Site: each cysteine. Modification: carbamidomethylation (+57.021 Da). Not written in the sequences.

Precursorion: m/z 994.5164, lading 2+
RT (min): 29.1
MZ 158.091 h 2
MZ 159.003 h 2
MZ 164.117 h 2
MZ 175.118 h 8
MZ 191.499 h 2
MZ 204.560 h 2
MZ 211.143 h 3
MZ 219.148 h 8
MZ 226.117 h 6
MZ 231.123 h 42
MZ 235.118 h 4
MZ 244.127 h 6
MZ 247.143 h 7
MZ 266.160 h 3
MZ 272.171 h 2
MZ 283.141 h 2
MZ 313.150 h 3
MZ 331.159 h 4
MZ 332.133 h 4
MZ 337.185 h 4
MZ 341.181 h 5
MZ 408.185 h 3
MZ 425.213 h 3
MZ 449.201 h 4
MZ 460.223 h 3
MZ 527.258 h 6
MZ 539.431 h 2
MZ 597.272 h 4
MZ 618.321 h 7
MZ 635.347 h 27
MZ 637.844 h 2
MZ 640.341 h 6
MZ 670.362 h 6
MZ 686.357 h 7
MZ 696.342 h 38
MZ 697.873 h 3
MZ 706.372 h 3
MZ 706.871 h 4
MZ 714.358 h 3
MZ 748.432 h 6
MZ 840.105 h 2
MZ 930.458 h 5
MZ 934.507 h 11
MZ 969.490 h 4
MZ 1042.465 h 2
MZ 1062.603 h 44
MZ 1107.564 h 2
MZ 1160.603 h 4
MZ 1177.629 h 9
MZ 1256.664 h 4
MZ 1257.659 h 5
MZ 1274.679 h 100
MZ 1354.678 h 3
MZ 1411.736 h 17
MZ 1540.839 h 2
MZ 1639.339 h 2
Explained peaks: 175.118 -> y1; 425.213 -> y3; 635.347 -> y5; 748.432 -> y6; 934.507 -> y7; 1062.603 -> y8; 1177.629 -> y9; 1274.679 -> y10; 637.844 -> y10++; 1411.736 -> y11; 706.372 -> y11++; 247.143 -> b2; 449.201 -> b4; 714.358 -> b6; 158.091 -> y1-NH3; 408.185 -> y3-NH3; 618.321 -> y5-NH3; 1160.603 -> y9-NH3; 1256.664 -> y10-H2O; 1257.659 -> y10-NH3; 696.342 -> b6-H2O; 219.148 -> a2; 686.357 -> a6; 211.143 -> internal IP; 235.118 -> internal HP; 244.127 -> internal DK; 266.160 -> internal KH; 313.150 -> internal SDK-H2O; 331.159 -> internal SDK; 341.181 -> internal PDK; 527.258 -> internal PDKW; 640.341 -> internal PDKWI; 706.871 -> y11++ isotope
Peptide: VFSDKHPDKWIPLYSR
Confidence: 0.99
Molecular formula: C94H138N24O24 | Theoretical neutral mass: 1987.0316 Da | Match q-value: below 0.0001 | Source protein: Kynurenine 3-monooxygenase (kmo, A5FMP6) | Protein's organism: Flavobacterium johnsoniae | Neutral mass: 1987.018 Da | Order not shown by the fragments: V1-F2, S3-D4, P12-L13, Y14-S15

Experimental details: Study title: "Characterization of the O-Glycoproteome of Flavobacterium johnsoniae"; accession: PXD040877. Sample: Flavobacterium johnsoniae UW101. Sample details: strain: UW101; material: soluble fraction; extract: SDS-PAGE gel bands, trypsin digest. Digestion enzyme: trypsin. The spectra were recorded on Orbitrap Fusion Lumos.